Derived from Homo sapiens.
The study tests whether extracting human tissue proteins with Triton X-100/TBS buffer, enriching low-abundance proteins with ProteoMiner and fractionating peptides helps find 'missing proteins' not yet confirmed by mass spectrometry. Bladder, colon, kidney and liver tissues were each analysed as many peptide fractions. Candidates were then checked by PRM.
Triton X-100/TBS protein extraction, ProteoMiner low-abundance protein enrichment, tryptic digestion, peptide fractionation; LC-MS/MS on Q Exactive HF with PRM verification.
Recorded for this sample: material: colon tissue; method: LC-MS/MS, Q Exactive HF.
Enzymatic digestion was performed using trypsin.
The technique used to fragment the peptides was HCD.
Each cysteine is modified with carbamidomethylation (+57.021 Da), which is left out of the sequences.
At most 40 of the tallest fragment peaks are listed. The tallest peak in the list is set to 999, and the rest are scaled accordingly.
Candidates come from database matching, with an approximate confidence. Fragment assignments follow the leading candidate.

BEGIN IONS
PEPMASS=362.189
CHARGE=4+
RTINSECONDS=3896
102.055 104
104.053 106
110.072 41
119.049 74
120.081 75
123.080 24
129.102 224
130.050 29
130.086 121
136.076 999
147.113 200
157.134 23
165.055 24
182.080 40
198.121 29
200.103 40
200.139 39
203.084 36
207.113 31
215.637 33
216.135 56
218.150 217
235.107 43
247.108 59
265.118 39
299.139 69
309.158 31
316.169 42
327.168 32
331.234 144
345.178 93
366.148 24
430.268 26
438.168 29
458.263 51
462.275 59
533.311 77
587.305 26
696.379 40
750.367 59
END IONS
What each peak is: 147.113 y1 +K, 218.150 y2 +A, 331.234 y3 +L, 462.275 y4 +M, 533.311 y5 +A, 696.379 y6 +Y, 216.135 b2 +KS, 345.178 b3 +E, 458.263 b4 +I, 587.305 b5 +E, 750.367 b6 +Y, 129.102 y1-18, 130.086 y1-17, 200.139 y2-18, 198.121 b2-18, 327.168 b3-18, 430.268 a4, 203.084 int AM, 207.113 int YA-28, 235.107 int YA, 316.169 int AML, 366.148 int YAM, 102.055 imm. E, 104.053 imm. M, 136.076 imm. Y
Best candidate: KSEIEYYAMLAK
Certainty: 99%
Molecular formula: C66H104N14O20S | Share of listed intensity explained: 82% | Protein's organism: Homo sapiens | Neutral mass: 1444.727 Da | Residues whose order the peaks leave open: K1-S2